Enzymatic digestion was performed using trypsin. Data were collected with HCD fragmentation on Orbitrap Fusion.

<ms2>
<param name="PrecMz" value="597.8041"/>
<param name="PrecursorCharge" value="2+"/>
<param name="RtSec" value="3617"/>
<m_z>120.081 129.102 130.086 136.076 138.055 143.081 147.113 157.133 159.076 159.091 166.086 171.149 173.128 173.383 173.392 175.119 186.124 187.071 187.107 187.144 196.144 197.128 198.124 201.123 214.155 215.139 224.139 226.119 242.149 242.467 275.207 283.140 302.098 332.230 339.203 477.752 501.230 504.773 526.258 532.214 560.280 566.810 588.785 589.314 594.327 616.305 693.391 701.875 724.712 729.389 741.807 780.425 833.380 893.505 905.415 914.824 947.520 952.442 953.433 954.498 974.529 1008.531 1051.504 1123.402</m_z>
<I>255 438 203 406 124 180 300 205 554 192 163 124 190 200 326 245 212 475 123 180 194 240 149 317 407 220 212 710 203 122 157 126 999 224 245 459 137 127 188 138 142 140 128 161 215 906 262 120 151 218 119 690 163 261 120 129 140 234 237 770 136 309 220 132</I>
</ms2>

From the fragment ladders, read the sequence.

The precursor's neutral mass is 1193.594 Da, given m/z 597.8041 and charge 2+.

For the y series, read from the C-terminus and start from water plus a proton (19.018):
y1 147.113: +128.095 = K
y2 275.207: +128.094 = K
y3 332.230: +57.023 = G
y5 594.327: +262.097 = tentatively D + F, or M + M, order unknown
y6 693.391: +99.064 = V
y7 780.425: +87.034 = S
y8 893.505: +113.080 = L/I
y9 1008.531: +115.026 = D
Going from the last y ion to the whole peptide (MH+): 186.07 = tentatively W, or A + D, or E + G, order unknown

We read the b series from the N-terminus, starting from a proton (1.007):
b(n) 187.071: +186.064 = tentatively W, or A + D, or E + G, order unknown
b(n) 302.098: +115.027 = D

Result: (186.064 Da)DLSV(262.097 Da)GKK, incomplete where a mass is shown. L = Leu or Ile.

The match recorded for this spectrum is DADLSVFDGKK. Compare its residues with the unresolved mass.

DA accounts for the 186.064 gap (calc. 186.064).
FD accounts for the 262.097 gap (calc. 262.095).
Its calculated mass is 1193.593 Da, and the precursor gives 1193.594.

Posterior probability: 0.99
Interpreted peaks: 120.081 imm F, 129.102 y1-H2O, 130.086 y1-NH3, 147.113 y1, 159.076 a2, 187.071 b2, 275.207 y2, 302.098 b3, 332.230 y3, 504.773 y9^2, 594.327 y5, 693.391 y6, 780.425 y7, 893.505 y8, 1008.531 y9